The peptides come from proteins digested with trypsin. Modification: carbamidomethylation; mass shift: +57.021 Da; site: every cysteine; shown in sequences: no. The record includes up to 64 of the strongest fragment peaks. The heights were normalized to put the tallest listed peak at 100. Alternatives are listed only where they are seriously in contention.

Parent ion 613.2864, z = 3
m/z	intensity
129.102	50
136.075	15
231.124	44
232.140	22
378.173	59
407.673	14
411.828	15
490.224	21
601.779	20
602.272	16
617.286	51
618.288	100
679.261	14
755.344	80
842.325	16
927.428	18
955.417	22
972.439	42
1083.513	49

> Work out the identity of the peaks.
232.14 is y2 +GR; 490.22 is y4 +EE; 618.29 is y5 +Q; 755.34 is y6 +H; 378.17 is y6++; 679.26 is b5; 842.33 is b6 +Y; 955.42 is b7 +L; 1083.51 is b8 +K; 601.78 is b9-H2O++; 602.27 is b9-NH3++; 136.08 is Y immonium

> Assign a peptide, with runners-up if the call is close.
#1 YDRDEYLKHQEEGR | secure

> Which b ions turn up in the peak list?
b5, b6, b7 and b8.